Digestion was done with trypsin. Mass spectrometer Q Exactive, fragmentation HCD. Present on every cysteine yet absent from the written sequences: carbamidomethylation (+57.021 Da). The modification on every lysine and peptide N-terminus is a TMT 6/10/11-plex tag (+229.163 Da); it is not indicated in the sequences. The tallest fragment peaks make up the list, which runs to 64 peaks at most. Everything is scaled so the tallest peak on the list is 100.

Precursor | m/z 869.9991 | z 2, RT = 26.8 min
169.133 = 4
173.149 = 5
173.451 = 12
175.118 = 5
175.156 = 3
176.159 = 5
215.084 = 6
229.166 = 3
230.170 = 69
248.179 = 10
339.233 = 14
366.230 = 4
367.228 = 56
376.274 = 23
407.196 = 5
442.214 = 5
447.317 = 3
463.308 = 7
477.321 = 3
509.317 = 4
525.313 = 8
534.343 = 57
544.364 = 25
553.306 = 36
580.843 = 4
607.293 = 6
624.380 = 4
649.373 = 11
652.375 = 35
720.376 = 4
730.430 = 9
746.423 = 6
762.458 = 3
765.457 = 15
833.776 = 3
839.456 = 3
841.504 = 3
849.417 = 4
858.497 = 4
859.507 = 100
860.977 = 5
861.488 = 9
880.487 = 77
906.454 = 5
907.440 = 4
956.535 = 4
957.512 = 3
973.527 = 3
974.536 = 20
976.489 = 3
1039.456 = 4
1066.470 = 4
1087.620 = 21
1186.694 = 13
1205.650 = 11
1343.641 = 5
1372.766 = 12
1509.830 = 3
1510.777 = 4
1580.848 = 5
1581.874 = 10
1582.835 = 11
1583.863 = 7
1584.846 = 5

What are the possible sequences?
HWVLDPIDGTK [almost certain]

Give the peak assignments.
230.170: tag ion
339.233: a1
367.228: b1
376.274: y1
477.321: y2
525.313: a2
534.343: y3
553.306: b2
624.380: a3
649.373: y4
652.375: b3
762.458: y5
765.457: b4
841.504: y6-H2O
859.507: y6
861.488: precursor-NH3++
880.487: b5
956.535: y7-H2O
957.512: y7-NH3
974.536: y7
1087.620: y8
1186.694: y9
1205.650: b8
1372.766: y10

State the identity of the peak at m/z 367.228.
The signal at m/z 367.228 is annotated b1: the first residue (H), charge 1+.

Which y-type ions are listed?
y1, y2, y3, y4, y5, y6, y7, y8, y9 and y10.

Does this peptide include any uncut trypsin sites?
Count: 0.